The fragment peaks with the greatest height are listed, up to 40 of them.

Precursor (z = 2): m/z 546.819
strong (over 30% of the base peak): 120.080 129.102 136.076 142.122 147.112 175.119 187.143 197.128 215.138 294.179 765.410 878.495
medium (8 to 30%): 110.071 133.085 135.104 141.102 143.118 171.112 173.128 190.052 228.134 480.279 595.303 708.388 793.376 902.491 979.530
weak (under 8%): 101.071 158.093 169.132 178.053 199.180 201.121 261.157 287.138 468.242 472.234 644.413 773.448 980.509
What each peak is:
imm(F): 120.08
y1-H2O: 129.10
int. IG-CO: 143.12
y1: 147.11
int. IG: 171.11
a2: 187.14
b2-H2O: 197.13
b2: 215.14
y2: 294.18
y4: 480.28
y5: 595.30
y6: 708.39
y7: 765.41
y8: 878.50
Hits: {"ITIGLDSVFK": 0.99}
Calculated mass: 1091.6227 Da
Explained intensity: 61%
Protein: Protein CARMIL (carmil, Q95VZ3)
Position in protein: 833-842
Protein's organism: Dictyostelium discoideum
Precursor neutral mass: 1091.623 Da

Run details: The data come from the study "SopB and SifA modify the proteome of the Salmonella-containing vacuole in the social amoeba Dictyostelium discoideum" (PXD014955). The study's record names Dictyostelium discoideum and Salmonella enterica subsp. enterica serovar Typhimurium str. 14028S. Sample conditions: fraction: gel slice 3. Digested with trypsin. Instrument: Q Exactive; fragmentation: HCD.